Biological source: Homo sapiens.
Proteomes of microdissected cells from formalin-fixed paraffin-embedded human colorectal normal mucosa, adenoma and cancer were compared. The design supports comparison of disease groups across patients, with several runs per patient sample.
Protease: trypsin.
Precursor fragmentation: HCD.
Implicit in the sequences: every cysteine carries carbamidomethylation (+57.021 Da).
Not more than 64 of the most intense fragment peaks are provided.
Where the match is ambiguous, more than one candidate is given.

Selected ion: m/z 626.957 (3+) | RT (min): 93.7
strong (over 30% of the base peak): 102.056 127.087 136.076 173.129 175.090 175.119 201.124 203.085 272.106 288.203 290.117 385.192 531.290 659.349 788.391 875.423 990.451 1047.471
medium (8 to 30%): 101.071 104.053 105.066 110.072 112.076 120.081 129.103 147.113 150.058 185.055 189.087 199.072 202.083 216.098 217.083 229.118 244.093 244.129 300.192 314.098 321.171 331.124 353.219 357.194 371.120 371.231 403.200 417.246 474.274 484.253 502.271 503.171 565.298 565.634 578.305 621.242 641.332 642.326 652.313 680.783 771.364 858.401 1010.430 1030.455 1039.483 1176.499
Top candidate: AMSLVSNEGDSEQNEIR (high, 99%)
PTMs: none
Share of listed intensity explained: 70%
Cleavages seen: 13 of 16
Source protein: Inositol 1,4,5-trisphosphate-gated calcium channel ITPR2 (ITPR2, Q14571)
Protein positions: 2631-2647
Measured neutral mass: 1877.849 Da
Order not fixed by the main ion series: A1-M2, S6-E8
Ions assigned: {"immonium Q": 101.071, "immonium E": 102.056, "immonium M": 104.053, "int. SL-CO": 173.129, "a2": 175.090, "y1": 175.119, "int. SE-CO": 189.087, "int. SE-H2O": 199.072, "int. SL": 201.124, "int. SN": 202.083, "b2": 203.085, "int. NE-CO": 216.098, "int. SE": 217.083, "int. NE": 244.093, "b3-H2O": 272.106, "y2": 288.203, "b3": 290.117, "int. SLV": 300.192, "y5-H2O^2+": 321.171, "int. SNE": 331.124, "b4-H2O": 385.192, "b4": 403.200, "y3": 417.246, "a5": 474.274, "b5": 502.271, "y4": 531.290, "y5-H2O": 641.332, "y5-NH3": 642.326, "y5": 659.349, "y12-NH3^2+": 680.783, "y6-NH3": 771.364, "y6": 788.391, "y7-NH3": 858.401, "y7": 875.423, "y8": 990.451, "y9": 1047.471}